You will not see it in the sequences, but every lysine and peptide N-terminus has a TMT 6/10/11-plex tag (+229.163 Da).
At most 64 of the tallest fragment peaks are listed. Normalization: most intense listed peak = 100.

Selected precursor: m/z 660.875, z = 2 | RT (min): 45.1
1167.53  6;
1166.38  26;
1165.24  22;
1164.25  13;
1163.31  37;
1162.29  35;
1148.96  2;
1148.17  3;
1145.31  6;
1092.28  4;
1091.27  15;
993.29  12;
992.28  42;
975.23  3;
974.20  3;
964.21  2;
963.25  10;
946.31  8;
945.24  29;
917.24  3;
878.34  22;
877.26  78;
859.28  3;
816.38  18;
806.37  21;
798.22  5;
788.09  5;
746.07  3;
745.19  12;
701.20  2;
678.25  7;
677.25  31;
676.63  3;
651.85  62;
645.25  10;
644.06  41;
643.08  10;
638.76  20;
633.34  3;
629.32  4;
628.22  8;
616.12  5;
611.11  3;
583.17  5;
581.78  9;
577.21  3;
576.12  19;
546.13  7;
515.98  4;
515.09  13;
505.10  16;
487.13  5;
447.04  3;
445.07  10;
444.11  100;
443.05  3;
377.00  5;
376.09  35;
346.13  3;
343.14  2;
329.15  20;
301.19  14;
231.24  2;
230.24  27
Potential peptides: {"VDAETAEK": "99%"}
Mods: only the fixed ones | Calculated monoisotopic mass: 1319.7338 Da | Intensity explained: 64% | Observed mass: 1319.735 Da | Specificity: one end was not made by the enzyme
Peak annotations: b1 329.15, y1 376.09, y1 iso1 377.00, b2 444.11, b2 iso1 445.07, y2 505.10, b3 515.09, b3 iso1 515.98, y3 576.12, y3 iso1 577.21, a4 616.12, b4 644.06, b4 iso1 645.25, precursor-H2O(2+) 651.85, y4 677.25, y4 iso1 678.25, b5 745.19, b5 iso1 746.07, b6-H2O 798.22, y5 806.37, y6-H2O 859.28, y6 877.26, y6 iso1 878.34, a7 917.24, b7 945.24, b7 iso1 946.31, y7-H2O 974.20, y7 992.28, y7 iso1 993.29

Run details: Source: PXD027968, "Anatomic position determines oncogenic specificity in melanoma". Sample organism: Homo sapiens. Sample conditions: strain: WM3918; material: melanoma cells; genotype: CRKL overexpression; extract: anti-V5 immunoprecipitation; multiplexed groups: V5-tagged CRKL bait (6 replicates) and untagged CRKL control (5 replicates). Digestion: trypsin. The fragmentation method was CID, and the measurements were made on Orbitrap Fusion Lumos. Fragment masses are of low resolution, good to about 0.5 m/z.